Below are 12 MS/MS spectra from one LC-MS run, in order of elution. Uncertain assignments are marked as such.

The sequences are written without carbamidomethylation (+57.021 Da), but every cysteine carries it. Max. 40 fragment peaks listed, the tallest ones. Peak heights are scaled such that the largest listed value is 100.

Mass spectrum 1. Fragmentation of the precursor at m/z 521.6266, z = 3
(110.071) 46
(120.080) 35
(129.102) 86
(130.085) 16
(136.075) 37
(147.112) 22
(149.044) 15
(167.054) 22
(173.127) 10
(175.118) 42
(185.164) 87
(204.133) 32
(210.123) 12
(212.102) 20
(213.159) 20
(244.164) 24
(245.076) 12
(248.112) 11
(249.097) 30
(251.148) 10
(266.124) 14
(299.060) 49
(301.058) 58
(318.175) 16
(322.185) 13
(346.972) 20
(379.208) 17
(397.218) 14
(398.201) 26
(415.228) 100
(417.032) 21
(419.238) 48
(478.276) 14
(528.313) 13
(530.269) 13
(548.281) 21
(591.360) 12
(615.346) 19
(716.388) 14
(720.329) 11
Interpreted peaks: [(147.112, "y1"), (204.133, "y2"), (318.175, "y3"), (415.228, "y4"), (528.313, "y5"), (615.346, "y6"), (716.388, "y7"), (213.159, "b2"), (478.276, "b4"), (591.360, "b5"), (129.102, "y1-H2O"), (130.085, "y1-NH3"), (397.218, "y4-H2O"), (398.201, "y4-NH3"), (185.164, "a2"), (379.208, "internal-QHL"), (110.071, "imm(H)")]
Putative peptide: LVQHLQQTSLPNGK
Certainty: 99%
Next best: -
Bond coverage: 10 of 13 | Protein match: t-SNARE coiled-coil homology domain-containing protein (PTTT1_LOCUS31219, A0A8J9T8U2) | Residues whose order the peaks leave open: L1-V2, Q3-H4

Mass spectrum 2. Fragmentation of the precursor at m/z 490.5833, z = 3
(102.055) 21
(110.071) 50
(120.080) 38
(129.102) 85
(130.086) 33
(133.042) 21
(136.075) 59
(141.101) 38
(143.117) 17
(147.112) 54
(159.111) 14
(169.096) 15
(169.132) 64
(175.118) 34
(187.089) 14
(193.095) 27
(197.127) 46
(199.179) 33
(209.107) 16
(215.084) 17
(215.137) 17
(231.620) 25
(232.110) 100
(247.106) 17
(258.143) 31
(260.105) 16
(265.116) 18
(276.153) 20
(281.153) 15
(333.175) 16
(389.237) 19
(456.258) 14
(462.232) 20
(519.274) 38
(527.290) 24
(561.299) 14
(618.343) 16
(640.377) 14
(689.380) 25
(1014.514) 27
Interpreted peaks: [(147.112, "y1"), (456.258, "y4"), (527.290, "y5"), (640.377, "y6"), (1014.514, "y10"), (260.105, "b2"), (129.102, "y1-H2O"), (130.086, "y1-NH3"), (133.042, "a1"), (232.110, "a2"), (110.071, "imm(H)")]
Putative peptide: CVPVTDSALATHAK
Certainty: 90%
Next best: -
Bond coverage: 6 of 13 | Protein match: Glucosamine/galactosamine-6-phosphate isomerase domain-containing protein (PTTT1_LOCUS21313, A0A8J9T526) | Residues whose order the peaks leave open: C1-V2, P3-V4, T5-A8, T11-A13

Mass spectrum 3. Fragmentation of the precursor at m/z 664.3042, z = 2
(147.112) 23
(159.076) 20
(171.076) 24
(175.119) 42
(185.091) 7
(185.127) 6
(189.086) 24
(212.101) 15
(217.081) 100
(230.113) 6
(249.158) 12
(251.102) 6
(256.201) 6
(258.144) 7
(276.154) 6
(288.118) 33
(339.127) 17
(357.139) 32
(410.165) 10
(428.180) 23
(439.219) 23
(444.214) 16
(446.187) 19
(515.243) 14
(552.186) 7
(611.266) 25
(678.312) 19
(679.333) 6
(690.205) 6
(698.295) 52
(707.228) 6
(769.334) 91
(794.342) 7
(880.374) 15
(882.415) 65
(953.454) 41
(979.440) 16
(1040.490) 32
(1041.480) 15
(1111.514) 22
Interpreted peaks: [(147.112, "y1"), (276.154, "y2"), (439.219, "y3"), (611.266, "y5"), (698.295, "y6"), (769.334, "y7"), (882.415, "y8"), (953.454, "y9"), (1040.490, "y10"), (1111.514, "y11"), (217.081, "b2"), (288.118, "b3"), (446.187, "b5"), (258.144, "y2-H2O"), (357.139, "b4-H2O"), (428.180, "b5-H2O"), (189.086, "a2"), (159.076, "internal-AS"), (185.127, "internal-AI"), (212.101, "internal-ASA-H2O"), (230.113, "internal-ASA")]
Putative peptide: TDASAIASGDYEK
Certainty: 99%
Next best: -
Bond coverage: 10 of 12 | Protein match: Domain of unknown function at the cortex 1 domain-containing protein (PHATRDRAFT_48211, B7G6C7) | Residues whose order the peaks leave open: T1-D2, G9-D10

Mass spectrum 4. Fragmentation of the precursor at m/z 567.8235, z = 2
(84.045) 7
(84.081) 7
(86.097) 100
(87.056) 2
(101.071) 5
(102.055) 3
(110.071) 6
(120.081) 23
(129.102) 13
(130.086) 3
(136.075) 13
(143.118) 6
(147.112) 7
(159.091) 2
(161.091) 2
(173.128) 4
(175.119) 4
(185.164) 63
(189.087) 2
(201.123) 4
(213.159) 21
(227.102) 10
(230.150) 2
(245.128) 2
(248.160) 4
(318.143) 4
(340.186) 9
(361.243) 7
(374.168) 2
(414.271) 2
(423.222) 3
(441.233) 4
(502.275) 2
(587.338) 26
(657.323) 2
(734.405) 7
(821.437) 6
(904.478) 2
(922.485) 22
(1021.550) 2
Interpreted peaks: [(147.112, "y1"), (248.160, "y2"), (361.243, "y3"), (587.338, "y5"), (734.405, "y6"), (821.437, "y7"), (922.485, "y8"), (1021.550, "y9"), (213.159, "b2"), (129.102, "y1-H2O"), (130.086, "y1-NH3"), (230.150, "y2-H2O"), (904.478, "y8-H2O"), (502.275, "y9-H2O^2+"), (185.164, "a2"), (161.091, "internal-TS-CO"), (173.128, "internal-VT-CO"), (189.087, "internal-TS"), (201.123, "internal-VT"), (227.102, "internal-PE"), (245.128, "internal-FP"), (340.186, "internal-PEL"), (374.168, "internal-FPE"), (441.233, "internal-PELT"), (84.045, "imm(E-H2O)"), (84.081, "imm(K-NH3)"), (86.097, "imm(L/I)"), (102.055, "imm(E)"), (120.081, "imm(F)")]
Putative peptide: IVTSFPELTK
Certainty: 99%
Next best: -
Bond coverage: 8 of 9 | Protein match: ATP phosphoribosyltransferase (PTTT1_LOCUS27230, A0A8J9TNZ4) | Residues whose order the peaks leave open: P6-E7

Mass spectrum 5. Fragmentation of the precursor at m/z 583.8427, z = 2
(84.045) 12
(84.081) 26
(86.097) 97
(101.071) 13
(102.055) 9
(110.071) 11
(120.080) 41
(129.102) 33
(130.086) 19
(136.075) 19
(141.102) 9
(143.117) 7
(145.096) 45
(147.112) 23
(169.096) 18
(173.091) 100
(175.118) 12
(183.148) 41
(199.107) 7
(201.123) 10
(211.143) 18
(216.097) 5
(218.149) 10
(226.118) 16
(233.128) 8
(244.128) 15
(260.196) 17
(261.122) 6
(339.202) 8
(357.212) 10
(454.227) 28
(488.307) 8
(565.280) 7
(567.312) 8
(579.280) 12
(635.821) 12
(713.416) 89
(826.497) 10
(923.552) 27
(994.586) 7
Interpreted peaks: [(147.112, "y1"), (260.196, "y2"), (488.307, "y4"), (713.416, "y6"), (357.212, "y6^2+"), (826.497, "y7"), (923.552, "y8"), (994.586, "y9"), (173.091, "b2"), (244.128, "b3"), (129.102, "y1-H2O"), (130.086, "y1-NH3"), (226.118, "b3-H2O"), (145.096, "a2"), (141.102, "internal-AP-CO"), (169.096, "internal-AP"), (183.148, "internal-PL-CO"), (211.143, "internal-PL"), (339.202, "internal-LPQ"), (454.227, "internal-PQLD"), (567.312, "internal-PQLDL"), (84.045, "imm(Q-NH3)"), (84.081, "imm(K-NH3)"), (86.097, "imm(L/I)"), (101.071, "imm(Q)")]
Putative peptide: TAAPLPQLDLK
Certainty: 99%
Next best: -
Bond coverage: 7 of 10 | Residues whose order the peaks leave open: T1-A2, P6-Q7, L8-D9

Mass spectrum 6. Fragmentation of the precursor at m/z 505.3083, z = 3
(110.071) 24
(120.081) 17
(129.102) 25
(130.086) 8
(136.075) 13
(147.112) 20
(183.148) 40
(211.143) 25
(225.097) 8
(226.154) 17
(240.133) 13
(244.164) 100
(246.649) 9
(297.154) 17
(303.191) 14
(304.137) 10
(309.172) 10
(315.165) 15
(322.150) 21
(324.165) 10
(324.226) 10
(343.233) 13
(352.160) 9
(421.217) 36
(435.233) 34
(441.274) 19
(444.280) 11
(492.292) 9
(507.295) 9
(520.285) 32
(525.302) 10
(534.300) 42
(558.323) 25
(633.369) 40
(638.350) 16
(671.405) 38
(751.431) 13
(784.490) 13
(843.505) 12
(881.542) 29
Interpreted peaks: [(147.112, "y1"), (244.164, "y2"), (444.280, "y4"), (558.323, "y5"), (671.405, "y6"), (784.490, "y7"), (881.542, "y8"), (441.274, "y8^2+"), (211.143, "b2"), (435.233, "b4"), (534.300, "b5"), (633.369, "b6"), (843.505, "b8"), (129.102, "y1-H2O"), (130.086, "y1-NH3"), (226.154, "y2-H2O"), (183.148, "a2"), (225.097, "internal-SH"), (297.154, "internal-LNS-H2O"), (304.137, "internal-PSH-H2O"), (315.165, "internal-LNS"), (322.150, "internal-PSH"), (324.165, "internal-SHV"), (324.226, "internal-PLL"), (421.217, "internal-PSHV"), (520.285, "internal-PSHVV"), (525.302, "internal-PLLNS"), (110.071, "imm(H)")]
Putative peptide: LPSHVVPLLNSLPK
Certainty: 99%
Next best: -
Bond coverage: 10 of 13 | Protein match: Citrate synthase (PHATRDRAFT_30145, B7G9P5) | Residues whose order the peaks leave open: L1-P2, S3-H4, S11-L12

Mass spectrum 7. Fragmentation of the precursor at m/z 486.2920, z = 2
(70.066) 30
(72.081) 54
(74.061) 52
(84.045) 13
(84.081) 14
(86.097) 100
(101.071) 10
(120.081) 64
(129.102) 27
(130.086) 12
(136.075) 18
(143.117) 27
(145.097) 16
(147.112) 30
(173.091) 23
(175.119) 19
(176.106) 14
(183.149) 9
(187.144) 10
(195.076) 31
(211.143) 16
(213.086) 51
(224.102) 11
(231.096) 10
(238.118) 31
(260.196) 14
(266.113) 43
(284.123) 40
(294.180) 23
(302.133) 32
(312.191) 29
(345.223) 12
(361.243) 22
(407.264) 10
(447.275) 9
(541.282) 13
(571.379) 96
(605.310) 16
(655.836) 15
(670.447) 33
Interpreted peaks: [(147.112, "y1"), (260.196, "y2"), (361.243, "y3"), (571.379, "y5"), (670.447, "y6"), (231.096, "b2"), (302.133, "b3"), (129.102, "y1-H2O"), (130.086, "y1-NH3"), (213.086, "b2-H2O"), (284.123, "b3-H2O"), (145.097, "internal-TA-CO"), (173.091, "internal-TA"), (183.149, "internal-PL-CO"), (211.143, "internal-PL"), (294.180, "internal-PLT-H2O"), (312.191, "internal-PLT"), (70.066, "imm(P)"), (72.081, "imm(V)"), (74.061, "imm(T)"), (84.081, "imm(K-NH3)"), (86.097, "imm(L/I)")]
Putative peptide: (ac)-STAVPLTIK
Certainty: 99%
Next best: -
Bond coverage: 6 of 8 | Protein match: ubiquitinyl hydrolase 1 (PTTT1_LOCUS21965, A0A8J9S6J5) | Residues whose order the peaks leave open: S1-T2, P5-L6

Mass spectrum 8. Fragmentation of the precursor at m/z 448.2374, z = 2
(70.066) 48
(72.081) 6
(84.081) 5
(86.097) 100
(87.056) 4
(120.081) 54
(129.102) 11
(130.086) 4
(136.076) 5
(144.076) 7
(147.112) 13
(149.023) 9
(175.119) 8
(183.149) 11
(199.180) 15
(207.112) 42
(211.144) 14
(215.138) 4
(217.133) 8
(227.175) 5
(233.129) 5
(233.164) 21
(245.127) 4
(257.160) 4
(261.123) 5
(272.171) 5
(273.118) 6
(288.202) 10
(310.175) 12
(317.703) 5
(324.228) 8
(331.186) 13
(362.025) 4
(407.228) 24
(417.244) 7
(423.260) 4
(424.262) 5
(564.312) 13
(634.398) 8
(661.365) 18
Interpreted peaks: [(175.119, "y1"), (288.202, "y2"), (417.244, "y3"), (564.312, "y4"), (661.365, "y5"), (331.186, "y5^2+"), (207.112, "a2"), (217.133, "internal-FP-CO"), (245.127, "internal-FP"), (70.066, "imm(P)"), (86.097, "imm(L/I)"), (120.081, "imm(F)")]
Putative peptide: SFPFELR
Certainty: 98%
Next best: -
Bond coverage: 5 of 6 | Protein match: NADH dehydrogenase subunit 11 (nad11-b, F1DGQ3) | Residues whose order the peaks leave open: S1-F2

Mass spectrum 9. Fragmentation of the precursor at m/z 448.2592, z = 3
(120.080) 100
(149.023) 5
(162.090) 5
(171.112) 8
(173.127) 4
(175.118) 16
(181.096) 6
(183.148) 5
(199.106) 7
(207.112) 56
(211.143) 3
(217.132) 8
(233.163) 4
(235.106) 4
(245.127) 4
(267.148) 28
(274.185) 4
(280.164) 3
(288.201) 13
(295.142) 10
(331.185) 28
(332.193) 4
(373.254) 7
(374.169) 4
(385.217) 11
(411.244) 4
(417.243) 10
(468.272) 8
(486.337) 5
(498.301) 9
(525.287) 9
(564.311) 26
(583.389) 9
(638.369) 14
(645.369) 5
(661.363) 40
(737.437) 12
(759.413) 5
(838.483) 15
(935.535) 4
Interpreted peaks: [(175.118, "y1"), (274.185, "y2"), (411.244, "y3"), (525.287, "y4"), (638.369, "y5"), (737.437, "y6"), (838.483, "y7"), (935.535, "y8"), (468.272, "y8^2+"), (295.142, "b2"), (267.148, "a2"), (171.112, "internal-PT-CO"), (181.096, "internal-PT-H2O"), (183.148, "internal-LP-CO"), (199.106, "internal-PT"), (211.143, "internal-LP"), (120.080, "imm(F)")]
Putative peptide: FFLPTVLNHVR
Certainty: 99%
Next best: -
Bond coverage: 9 of 10 | Protein match: GOLD domain-containing protein (PTTT1_LOCUS13670, A0A8J9X334) | Residues whose order the peaks leave open: none

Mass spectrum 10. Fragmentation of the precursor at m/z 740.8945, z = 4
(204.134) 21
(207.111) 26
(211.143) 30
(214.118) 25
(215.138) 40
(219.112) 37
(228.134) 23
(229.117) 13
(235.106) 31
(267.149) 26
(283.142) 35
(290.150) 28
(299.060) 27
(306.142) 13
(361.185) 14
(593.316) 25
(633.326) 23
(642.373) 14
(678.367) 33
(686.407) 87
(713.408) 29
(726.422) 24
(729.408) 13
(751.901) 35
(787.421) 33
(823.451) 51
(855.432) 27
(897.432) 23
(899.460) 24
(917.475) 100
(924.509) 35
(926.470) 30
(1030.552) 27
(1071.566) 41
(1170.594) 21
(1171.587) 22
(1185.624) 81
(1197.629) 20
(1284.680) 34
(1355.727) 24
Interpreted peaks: [(686.407, "y6"), (823.451, "y7"), (924.509, "y8"), (1071.566, "y9"), (1185.624, "y10"), (593.316, "y10^2+"), (1284.680, "y11"), (1355.727, "y12"), (678.367, "y12^2+"), (751.901, "y13^2+"), (787.421, "y14^2+"), (642.373, "b6"), (729.408, "b7"), (917.475, "b9"), (1030.552, "b10"), (899.460, "b9-H2O"), (211.143, "internal-PI"), (214.118, "internal-VN"), (219.112, "internal-AF"), (228.134, "internal-GLG"), (290.150, "internal-AAF"), (361.185, "internal-VNF")]
Putative peptide: KASLLESMGLGGTAAAFAVNFTHPIETVK
Certainty: 90%
Next best: -
Bond coverage: 13 of 28 | Protein match: Uncharacterized protein (PHATRDRAFT_49764, B7GBT9) | Residues whose order the peaks leave open: K1-E6, M8-G9, G11-A15, P24-K29

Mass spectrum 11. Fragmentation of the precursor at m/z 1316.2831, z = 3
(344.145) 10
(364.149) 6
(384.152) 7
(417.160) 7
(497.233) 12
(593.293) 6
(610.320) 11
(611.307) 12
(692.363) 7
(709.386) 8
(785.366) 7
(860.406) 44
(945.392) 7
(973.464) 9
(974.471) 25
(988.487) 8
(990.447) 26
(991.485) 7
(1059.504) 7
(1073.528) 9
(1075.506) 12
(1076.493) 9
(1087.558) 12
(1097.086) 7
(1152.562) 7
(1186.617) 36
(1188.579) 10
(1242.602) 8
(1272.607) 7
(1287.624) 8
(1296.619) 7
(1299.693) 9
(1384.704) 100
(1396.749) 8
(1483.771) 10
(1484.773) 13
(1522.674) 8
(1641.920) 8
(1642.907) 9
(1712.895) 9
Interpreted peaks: [(860.406, "y7"), (988.487, "y8"), (1075.506, "y9"), (1188.579, "y10"), (1384.704, "y12"), (1483.771, "y13"), (417.160, "b4"), (945.392, "b15^2+"), (1242.602, "y22-H2O^2+"), (1484.773, "y13 isotope")]
Putative peptide: TAEDLCYVDKYSEWEAAGFEVVPVLSQPDESVWK
Certainty: 60%
Next best: none of these (prob. 40%)

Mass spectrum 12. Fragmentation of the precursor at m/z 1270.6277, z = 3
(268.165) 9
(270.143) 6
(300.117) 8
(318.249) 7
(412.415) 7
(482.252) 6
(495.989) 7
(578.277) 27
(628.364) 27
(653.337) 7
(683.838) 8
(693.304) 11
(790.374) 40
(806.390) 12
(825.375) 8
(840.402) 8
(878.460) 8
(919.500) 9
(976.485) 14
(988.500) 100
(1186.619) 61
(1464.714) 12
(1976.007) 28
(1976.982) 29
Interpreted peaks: [(578.277, "y6"), (693.304, "y7"), (806.390, "y8"), (976.485, "y10"), (1186.619, "y12"), (1464.714, "y14"), (1976.007, "y19"), (988.500, "y19^2+"), (268.165, "internal-PLG")]
Putative peptide: AVTSTALSASNFEDALGAQPPLGFYDPLGLLDGASESK
Certainty: 60%
Next best: none of these (prob. 40%)

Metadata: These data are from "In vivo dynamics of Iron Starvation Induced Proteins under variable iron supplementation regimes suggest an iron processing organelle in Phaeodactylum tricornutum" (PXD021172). The sample under study is from Phaeodactylum tricornutum. Sample details: material: cells. The enzyme used for digestion was trypsin. Instrument for these spectra: Q Exactive Plus.